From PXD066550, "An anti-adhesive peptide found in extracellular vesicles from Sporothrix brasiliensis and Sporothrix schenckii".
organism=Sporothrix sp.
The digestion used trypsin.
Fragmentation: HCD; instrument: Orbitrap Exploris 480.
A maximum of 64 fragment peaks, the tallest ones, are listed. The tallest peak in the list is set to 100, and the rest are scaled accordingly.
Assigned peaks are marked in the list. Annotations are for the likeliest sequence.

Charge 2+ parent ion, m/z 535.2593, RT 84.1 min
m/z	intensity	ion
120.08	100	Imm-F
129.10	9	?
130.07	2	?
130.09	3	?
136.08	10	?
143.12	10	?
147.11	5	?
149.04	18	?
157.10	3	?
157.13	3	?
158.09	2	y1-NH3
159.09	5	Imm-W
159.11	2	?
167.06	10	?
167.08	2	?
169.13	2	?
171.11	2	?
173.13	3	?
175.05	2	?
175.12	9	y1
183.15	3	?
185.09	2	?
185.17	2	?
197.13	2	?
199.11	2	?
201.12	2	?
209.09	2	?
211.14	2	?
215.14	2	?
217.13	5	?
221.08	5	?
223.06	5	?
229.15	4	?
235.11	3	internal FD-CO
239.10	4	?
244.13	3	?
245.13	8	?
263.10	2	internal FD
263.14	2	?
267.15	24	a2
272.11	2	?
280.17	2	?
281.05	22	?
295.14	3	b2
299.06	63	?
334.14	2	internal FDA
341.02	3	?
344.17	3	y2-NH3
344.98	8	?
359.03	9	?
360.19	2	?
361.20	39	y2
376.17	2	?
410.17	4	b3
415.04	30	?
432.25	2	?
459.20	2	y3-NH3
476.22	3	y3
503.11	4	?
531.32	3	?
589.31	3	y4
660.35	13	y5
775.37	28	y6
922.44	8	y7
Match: FFDAIDWR
Match confidence: 99%
Modified residues: none
Calculated monoisotopic mass: 1068.5029 Da
Error: +1.1 ppm
Share of listed intensity explained: 46%
Cleavages seen: 7 of 7
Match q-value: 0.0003